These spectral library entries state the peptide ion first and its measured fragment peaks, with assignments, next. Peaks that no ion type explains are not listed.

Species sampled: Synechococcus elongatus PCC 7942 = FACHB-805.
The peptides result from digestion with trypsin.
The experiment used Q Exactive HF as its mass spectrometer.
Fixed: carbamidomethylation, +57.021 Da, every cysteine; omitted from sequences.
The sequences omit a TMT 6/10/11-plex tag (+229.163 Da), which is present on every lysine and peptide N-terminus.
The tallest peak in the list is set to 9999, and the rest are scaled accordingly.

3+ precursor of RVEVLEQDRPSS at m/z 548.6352
-----
230.170 9999 [cleaved tag]
307.695 5745 [b_3^2]
597.356 4327 [b_3-NH3]
599.836 4241 [b_8^2]
818.364 2591 [y_7]
112.087 2552 [immonium R-NH3]
478.293 2493 [b_6^2]
696.424 2463 [b_4-NH3]
446.236 2249 [y_4]
689.322 2077 [y_6]
669.373 2053 [b_9-NH3^2]
413.771 1704 [b_5^2]
290.135 1665 [y_3]
542.322 1662 [b_7^2]
193.639 1661 [b_1^2]
357.229 1598 [b_4^2]
542.633 1578 [prec-H2O^3]
931.448 1556 [y_8]
468.313 1338 [b_2-NH3]
1030.518 1110 [y_9]
614.383 1087 [b_3]
561.263 997 [y_5]
713.450 867 [b_4]
800.353 851 [y_7-H2O]
-----
Conf.: very strong